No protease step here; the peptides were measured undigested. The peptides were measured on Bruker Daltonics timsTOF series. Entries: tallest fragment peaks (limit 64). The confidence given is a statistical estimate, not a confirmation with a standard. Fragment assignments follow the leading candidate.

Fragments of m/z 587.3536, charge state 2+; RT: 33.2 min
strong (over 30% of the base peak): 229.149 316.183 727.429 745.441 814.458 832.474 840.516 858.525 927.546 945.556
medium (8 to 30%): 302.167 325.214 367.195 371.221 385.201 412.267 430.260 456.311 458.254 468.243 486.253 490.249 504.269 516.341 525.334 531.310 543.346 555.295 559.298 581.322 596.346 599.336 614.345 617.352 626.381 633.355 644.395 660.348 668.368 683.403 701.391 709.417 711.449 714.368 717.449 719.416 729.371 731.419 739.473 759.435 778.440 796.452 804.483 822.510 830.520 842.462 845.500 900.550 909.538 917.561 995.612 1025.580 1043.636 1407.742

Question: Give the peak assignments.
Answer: 229.15 y2; 316.18 y3; 456.31 b4; 543.35 b5; 644.40 b6; 745.44 b7; 858.53 b8; 945.56 b9; 525.33 b5-H2O; 626.38 b6-H2O; 727.43 b7-H2O; 840.52 b8-H2O; 927.55 b9-H2O; 1025.58 b10-NH3; 717.45 a7; 830.52 a8; 917.56 a9; 302.17 int(TIS); 430.26 int(KTIS)

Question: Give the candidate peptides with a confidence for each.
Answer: IKTISTTISPL (99%)

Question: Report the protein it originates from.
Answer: Arachidonate 5-lipoxygenase-activating protein (ALOX5AP, P20292), residues 147 to 157.